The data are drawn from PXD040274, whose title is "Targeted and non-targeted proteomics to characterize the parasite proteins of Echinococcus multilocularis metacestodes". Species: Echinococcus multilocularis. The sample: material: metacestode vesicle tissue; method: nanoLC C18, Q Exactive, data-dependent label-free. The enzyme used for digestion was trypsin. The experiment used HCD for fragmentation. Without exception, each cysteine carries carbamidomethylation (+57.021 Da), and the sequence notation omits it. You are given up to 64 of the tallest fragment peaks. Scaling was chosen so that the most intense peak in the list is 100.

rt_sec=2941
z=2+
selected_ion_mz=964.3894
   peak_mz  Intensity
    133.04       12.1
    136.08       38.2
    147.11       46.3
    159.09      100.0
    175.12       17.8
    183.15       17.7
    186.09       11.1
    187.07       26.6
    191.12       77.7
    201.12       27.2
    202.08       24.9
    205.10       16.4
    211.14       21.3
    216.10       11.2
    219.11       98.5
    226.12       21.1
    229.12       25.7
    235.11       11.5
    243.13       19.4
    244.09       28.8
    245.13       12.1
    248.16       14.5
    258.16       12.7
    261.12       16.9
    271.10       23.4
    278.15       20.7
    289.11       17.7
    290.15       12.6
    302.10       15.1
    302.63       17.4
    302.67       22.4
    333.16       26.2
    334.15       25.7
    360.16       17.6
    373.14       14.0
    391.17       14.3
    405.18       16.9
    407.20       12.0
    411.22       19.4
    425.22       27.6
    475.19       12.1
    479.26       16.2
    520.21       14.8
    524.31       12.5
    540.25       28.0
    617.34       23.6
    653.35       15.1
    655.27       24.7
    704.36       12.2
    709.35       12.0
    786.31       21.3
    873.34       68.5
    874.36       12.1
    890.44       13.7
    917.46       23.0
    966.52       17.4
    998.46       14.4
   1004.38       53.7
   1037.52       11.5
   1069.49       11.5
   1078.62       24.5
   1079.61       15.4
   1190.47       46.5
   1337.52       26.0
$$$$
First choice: FAADGEFWMSMDDFMK - 99%
Molecular formula: C87H118N18O26S3
Calculated mass: 1926.7627 Da
Error: +0.8 ppm
Bonds covered: 13 of 15
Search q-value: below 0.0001
From protein: Calpain (EmuJ_000719700, A0A068YBR8)
Order not shown by the fragments: F1-A2, G5-E6
Fragment assignments: 147.11 = y1, 159.09 = imm. W, 187.07 = internal-AD, 191.12 = a2, 219.11 = b2, 244.09 = internal-ADG, 261.12 = y2-NH3, 278.15 = y2, 290.15 = b3, 405.18 = b4, 425.22 = y3, 540.25 = y4, 655.27 = y5, 786.31 = y6, 873.34 = y7, 1004.38 = y8, 1190.47 = y9, 1337.52 = y10